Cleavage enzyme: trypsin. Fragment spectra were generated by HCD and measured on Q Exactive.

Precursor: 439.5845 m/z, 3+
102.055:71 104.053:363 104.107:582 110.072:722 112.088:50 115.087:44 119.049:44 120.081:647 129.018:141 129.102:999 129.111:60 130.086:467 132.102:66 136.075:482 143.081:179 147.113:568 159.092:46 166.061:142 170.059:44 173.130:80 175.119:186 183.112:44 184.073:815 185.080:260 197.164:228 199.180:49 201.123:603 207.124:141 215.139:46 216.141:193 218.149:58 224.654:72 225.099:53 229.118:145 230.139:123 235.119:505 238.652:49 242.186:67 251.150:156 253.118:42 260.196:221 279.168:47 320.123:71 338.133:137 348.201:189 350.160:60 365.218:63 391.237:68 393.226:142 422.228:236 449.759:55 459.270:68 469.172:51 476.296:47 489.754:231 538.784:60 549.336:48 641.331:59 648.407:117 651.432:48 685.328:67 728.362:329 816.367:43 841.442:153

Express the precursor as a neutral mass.
Multiplying (m/z − 1.00728) by 3 gives a neutral mass of 1315.732 Da.

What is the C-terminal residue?
K (lysine).

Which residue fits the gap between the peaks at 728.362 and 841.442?
Gap of 113.080 observed, consistent with residue mass 113.084 for leucine or isoleucine (L/I).

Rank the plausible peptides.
{"KLPHLSSYMLK": "99%"}

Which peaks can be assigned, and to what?
147.113 = y1 | 260.196 = y2 | 391.237 = y3 | 641.331 = y5 | 728.362 = y6 | 841.442 = y7 | 489.754 = y8^2 | 242.186 = b2 | 476.296 = b4 | 238.652 = b4^2 | 129.102 = y1-18 | 130.086 = y1-17 | 459.270 = b4-17 | 230.139 = b4-17^2 | 320.123 = internal SSY-18 | 338.133 = internal SSY | 348.201 = internal LPH | 469.172 = internal SSYM | 685.328 = internal PHLSSY | 104.053 = M immonium | 110.072 = H immonium | 136.075 = Y immonium

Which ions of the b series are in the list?
b2 and b4.